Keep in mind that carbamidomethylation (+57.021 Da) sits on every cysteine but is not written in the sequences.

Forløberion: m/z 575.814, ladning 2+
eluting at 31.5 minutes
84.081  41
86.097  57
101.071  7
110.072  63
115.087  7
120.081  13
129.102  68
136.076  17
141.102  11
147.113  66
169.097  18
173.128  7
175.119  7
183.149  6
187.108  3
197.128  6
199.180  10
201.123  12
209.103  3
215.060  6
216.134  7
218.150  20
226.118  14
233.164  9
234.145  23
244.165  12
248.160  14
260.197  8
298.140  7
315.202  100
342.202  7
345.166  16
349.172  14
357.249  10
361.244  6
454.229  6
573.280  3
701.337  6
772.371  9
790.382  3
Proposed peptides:
- HPQIDQALTK	90%
Modified residues: none | Bonds covered: 3 of 9 | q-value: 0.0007 | From protein: EKC/KEOPS complex subunit BUD32 (BUD32, P53323) | Species: Saccharomyces cerevisiae | Precursor neutral mass: 1149.613 Da
Annotation:
ion	m/z
y1 +K	147.113
y2 +T	248.160
y3 +L	361.244
b7	790.382
y1-H2O	129.102
b3-H2O	345.166
b5-H2O	573.280
b6-H2O	701.337
b7-H2O	772.371
int. PQID	454.229
imm(K-NH3)	84.081
imm(L/I)	86.097
imm(Q)	101.071
imm(H)	110.072

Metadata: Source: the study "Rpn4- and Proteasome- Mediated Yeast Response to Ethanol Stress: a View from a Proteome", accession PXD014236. The sample derives from Saccharomyces cerevisiae. Cells lysed by sonication in ProteaseMAX, reduced, alkylated, trypsin digested, desalted on Oasis HLB. Nano LC C18 (120 min gradient) on Q Exactive HF, DDA top 15. Sample conditions: medium: YPD. The peptides result from digestion with trypsin. Data acquired on Q Exactive HF.